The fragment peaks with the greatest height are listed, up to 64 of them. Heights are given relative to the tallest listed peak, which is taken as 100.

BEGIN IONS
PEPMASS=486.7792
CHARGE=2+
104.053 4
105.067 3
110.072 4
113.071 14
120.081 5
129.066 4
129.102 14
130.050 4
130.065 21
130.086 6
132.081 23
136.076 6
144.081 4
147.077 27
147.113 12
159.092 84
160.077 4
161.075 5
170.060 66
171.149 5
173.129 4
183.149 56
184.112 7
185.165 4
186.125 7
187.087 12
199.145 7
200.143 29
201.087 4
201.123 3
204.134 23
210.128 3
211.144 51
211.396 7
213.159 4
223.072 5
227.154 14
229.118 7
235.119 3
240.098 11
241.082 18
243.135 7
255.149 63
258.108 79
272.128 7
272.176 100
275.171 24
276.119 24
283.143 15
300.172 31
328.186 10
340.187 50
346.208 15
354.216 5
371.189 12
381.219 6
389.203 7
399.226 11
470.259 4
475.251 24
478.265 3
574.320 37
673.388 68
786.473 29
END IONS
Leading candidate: unassigned
Neutral mass: 971.544 Da

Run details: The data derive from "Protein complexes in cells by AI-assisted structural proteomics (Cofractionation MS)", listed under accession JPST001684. Species sampled: Bacillus subtilis subsp. subtilis str. 168. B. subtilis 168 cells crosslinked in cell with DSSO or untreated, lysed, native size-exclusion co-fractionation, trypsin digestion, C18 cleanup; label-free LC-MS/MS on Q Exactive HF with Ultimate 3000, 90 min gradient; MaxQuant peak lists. Cleavage enzyme: trypsin.